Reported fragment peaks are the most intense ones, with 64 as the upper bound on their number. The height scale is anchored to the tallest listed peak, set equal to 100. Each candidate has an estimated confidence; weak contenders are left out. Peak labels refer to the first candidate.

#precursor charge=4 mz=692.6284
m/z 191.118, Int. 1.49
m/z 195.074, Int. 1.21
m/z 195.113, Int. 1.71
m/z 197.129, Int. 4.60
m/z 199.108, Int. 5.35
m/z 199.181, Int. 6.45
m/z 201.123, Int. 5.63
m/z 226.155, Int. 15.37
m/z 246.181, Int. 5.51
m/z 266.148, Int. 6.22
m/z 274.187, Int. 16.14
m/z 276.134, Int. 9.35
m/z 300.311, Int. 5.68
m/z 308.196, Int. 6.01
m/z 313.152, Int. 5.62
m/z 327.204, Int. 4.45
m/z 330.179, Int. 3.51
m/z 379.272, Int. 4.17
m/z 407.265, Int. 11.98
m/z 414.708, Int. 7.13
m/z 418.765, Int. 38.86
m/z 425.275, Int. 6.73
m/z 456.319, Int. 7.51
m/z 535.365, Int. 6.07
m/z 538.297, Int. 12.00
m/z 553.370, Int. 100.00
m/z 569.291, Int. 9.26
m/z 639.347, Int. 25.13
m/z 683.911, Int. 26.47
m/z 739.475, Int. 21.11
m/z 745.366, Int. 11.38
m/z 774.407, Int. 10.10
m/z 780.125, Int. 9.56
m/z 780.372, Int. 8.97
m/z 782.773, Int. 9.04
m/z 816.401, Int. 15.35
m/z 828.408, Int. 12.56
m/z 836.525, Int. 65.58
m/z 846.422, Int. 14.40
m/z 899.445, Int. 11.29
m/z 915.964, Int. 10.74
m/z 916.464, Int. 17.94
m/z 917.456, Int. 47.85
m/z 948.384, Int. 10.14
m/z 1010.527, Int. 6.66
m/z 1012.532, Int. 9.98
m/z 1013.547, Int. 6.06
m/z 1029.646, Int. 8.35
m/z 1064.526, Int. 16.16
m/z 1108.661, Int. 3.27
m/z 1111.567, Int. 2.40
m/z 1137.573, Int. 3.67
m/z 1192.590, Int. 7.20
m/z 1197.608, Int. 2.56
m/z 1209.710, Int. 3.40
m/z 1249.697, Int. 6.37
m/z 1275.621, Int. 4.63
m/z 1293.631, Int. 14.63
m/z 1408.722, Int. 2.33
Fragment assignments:
mz,ion
246.181,y2 +VK
456.319,y4 +PL
553.370,y5 +P
739.475,y7 +SV
836.525,y8 +P
418.765,y8 2+
745.366,b7
846.422,b8 +T
917.456,b9 +A
1064.526,b10 +F
1192.590,b11 +Q
1293.631,b12 +T
915.964,b17 2+
828.408,b8-H2O
414.708,b8-H2O 2+
899.445,b9-H2O
1275.621,b12-H2O
195.113,int. PP
197.129,int. VP
199.108,int. TP
201.123,int. LS
226.155,int. PK
276.134,int. FQ
308.196,int. PPL
313.152,int. PSQ
327.204,int. TPK
407.265,int. VPPL
538.297,int. PKPSQ
639.347,int. PKPSQT
916.464,b17 2+ iso1
Assignment: KLSSAEETAFQTPKPSQTPSVPPLVK
How sure: very strong, 99%
Modifications: none
Chemical formula: C124H203N31O40
Explained intensity: 71%
Backbone bonds with an ion: 12 of 25
Protein match: Nucleoporin NDC1 (Ndc1, Q8VCB1)
Residues: 404-429
Protein's organism: Mus musculus
Stretches of unproven order: K1-E7, P13-Q17, S20-V21, P23-L24, V25-K26

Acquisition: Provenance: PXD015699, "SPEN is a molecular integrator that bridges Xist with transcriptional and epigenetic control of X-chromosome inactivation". The sample derives from Mus musculus. Experimental condition: material: nuclear extract; extract: GFP-trap immunoprecipitate. Digest: trypsin. Instrument: Q Exactive HF-X (fragmentation by HCD).